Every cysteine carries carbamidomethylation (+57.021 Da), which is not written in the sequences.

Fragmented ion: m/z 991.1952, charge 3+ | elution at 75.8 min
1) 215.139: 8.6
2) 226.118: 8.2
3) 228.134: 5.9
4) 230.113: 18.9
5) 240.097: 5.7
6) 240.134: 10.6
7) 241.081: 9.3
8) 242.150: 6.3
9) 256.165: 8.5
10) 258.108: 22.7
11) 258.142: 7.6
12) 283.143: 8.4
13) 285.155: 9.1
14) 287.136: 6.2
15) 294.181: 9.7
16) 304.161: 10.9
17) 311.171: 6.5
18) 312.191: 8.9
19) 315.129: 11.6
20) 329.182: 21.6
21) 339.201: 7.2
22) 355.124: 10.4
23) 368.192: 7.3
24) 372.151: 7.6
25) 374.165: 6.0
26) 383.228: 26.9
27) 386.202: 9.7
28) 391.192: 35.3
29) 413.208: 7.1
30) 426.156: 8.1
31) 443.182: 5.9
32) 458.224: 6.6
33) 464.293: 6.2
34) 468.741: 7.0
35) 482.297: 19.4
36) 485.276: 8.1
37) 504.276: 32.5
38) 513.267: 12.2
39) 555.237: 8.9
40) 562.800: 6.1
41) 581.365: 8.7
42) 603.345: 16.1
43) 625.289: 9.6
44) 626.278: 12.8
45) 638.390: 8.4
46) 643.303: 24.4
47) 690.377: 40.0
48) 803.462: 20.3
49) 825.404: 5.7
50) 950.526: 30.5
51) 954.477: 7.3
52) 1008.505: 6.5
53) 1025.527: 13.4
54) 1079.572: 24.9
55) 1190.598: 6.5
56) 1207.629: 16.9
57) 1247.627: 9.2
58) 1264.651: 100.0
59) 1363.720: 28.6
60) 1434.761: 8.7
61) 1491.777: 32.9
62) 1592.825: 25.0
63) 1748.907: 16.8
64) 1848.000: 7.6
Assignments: 304.161 [y2], 391.192 [y3], 504.276 [y4], 603.345 [y5], 690.377 [y6], 803.462 [y7], 950.526 [y8], 1079.572 [y9], 1207.629 [y10], 1264.651 [y11], 1363.720 [y12], 1434.761 [y13], 1491.777 [y14], 1592.825 [y15], 1748.907 [y17], 329.182 [b3], 458.224 [b4], 643.303 [b6], 1025.527 [b10], 287.136 [y2-NH3], 374.165 [y3-NH3], 1190.598 [y10-NH3], 1247.627 [y11-NH3], 311.171 [b3-H2O], 555.237 [b5-NH3], 625.289 [b6-H2O], 626.278 [b6-NH3], 1008.505 [b10-NH3], 215.139 [int(TL)], 228.134 [int(GAV)], 230.113 [int(TGA)], 240.097 [int(QE-H2O)], 240.134 [int(GVT-H2O)], 242.150 [int(LQ)], 256.165 [int(VVG)], 258.108 [int(QE)], 258.142 [int(GVT)], 285.155 [int(VGQ)], 294.181 [int(PTL-H2O)], 312.191 [int(PTL)], 315.129 [int(ENA)], 372.151 [int(QEN)], 383.228 [int(APTL)], 482.297 [int(PTLAV)], 581.365 [int(PTLAVV)]
Proposed sequence: SLQENAPTLAVVGVTGAVGQEFLSVLSER
Reliability: firm, 99%
Competing matches: none close
Formula: C130H215N35O44
Calculated mass: 2970.5662 Da
Error: -0.8 ppm
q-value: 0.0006
Order not fixed by the main ion series: S1-Q3, N5-A6, P7-A10, G13-V14, E28-R29

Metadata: Digestion enzyme: trypsin. The peptide ions were fragmented by HCD.